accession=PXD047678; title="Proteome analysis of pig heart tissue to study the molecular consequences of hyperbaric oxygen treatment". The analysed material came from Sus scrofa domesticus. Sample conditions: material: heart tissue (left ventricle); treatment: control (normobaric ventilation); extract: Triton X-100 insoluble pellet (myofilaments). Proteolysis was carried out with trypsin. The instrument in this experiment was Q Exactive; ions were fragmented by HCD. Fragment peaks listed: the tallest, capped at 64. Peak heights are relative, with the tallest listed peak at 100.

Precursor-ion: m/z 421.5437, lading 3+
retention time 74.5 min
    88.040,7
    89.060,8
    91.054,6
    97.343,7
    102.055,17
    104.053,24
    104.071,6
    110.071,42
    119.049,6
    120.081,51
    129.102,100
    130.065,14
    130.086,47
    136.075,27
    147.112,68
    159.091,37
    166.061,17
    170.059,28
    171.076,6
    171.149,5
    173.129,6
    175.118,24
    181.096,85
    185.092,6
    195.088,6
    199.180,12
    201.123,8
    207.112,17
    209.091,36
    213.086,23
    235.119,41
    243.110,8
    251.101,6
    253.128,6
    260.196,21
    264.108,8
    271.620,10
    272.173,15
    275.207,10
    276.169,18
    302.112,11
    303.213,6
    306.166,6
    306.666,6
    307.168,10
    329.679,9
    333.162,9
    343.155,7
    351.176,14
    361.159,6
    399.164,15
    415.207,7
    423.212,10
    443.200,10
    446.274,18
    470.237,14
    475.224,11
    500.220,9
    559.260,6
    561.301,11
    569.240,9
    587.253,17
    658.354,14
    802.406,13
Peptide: EPPHGSPDWLK
Est. probability: 0.99
Other possibilities: none close
Mods: none | Monoisotopic mass: 1261.6091 Da | Precursor mass error: +0.1 ppm | Share of listed intensity explained: 45% | Bonds covered: 7 of 10 | Observed mass: 1261.609 Da | Residues the ladder does not order: E1-P3, G5-S6
Ion assignments: 129.102 is y1-H2O, 147.112 is y1, 130.086 is y1-NH3, 110.071 is immonium H, 159.091 is immonium W, 209.091 is b2-H2O, 260.196 is y2, 446.274 is y3, 587.253 is b6-H2O, 102.055 is a1, 399.164 is PDW internal, 658.354 is y5, 470.237 is y8²⁺, 802.406 is y7, 561.301 is y4, 443.200 is b4-H2O, 500.220 is b5-H2O, 329.679 is y5²⁺, 88.040 is immonium D